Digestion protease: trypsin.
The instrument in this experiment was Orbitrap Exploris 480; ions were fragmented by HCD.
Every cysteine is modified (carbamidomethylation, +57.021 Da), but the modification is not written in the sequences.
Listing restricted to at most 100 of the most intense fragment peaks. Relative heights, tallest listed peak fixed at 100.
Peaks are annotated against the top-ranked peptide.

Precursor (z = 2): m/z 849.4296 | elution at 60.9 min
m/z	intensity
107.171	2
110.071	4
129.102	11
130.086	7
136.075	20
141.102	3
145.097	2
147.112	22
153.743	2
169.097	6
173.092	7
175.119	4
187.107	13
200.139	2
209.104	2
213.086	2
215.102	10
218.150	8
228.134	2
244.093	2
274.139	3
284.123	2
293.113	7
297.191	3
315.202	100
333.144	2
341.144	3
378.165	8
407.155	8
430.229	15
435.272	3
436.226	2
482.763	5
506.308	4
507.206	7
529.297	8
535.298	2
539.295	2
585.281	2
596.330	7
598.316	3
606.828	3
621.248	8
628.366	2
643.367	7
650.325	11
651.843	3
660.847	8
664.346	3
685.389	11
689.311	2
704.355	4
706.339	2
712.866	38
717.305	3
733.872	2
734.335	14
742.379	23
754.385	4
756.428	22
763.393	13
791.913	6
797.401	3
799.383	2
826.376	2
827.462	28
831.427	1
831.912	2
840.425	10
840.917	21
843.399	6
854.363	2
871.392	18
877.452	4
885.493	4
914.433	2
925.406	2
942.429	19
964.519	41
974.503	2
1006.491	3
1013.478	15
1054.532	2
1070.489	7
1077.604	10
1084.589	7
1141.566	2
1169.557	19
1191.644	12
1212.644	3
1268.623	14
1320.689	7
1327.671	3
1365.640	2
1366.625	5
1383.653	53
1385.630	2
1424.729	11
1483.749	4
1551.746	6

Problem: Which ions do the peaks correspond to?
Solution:
110.071: imm H
145.097: a2
173.092: b2
175.119: y1
274.139: b3
341.144: int. PDQ
435.272: y3
506.308: y4
598.316: y10-NH3++
606.828: y10++
643.367: y5
664.346: y11++
704.355: y12-NH3++
712.866: y12++
754.385: y13-H2O++
763.393: y13++
840.425: precursor-H2O++
840.917: precursor-NH3++
885.493: y7
1084.589: y9
1212.644: y10
1327.671: y11
1424.729: y12

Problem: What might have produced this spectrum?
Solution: TATPDQAQEIHAFIR - 0.99

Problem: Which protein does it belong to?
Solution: Triosephosphate isomerase (tpiA, A0A139LST5, Bacteroides intestinalis), residues 177 to 191.

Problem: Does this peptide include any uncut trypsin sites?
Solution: The peptide contains none.

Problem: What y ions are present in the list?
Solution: y1, y3, y4, y5, y7, y9, y10, y11, y12 and y13.

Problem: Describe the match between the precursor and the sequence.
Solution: Taking 849.4339 as the calculated m/z, the error equals -5.1 ppm.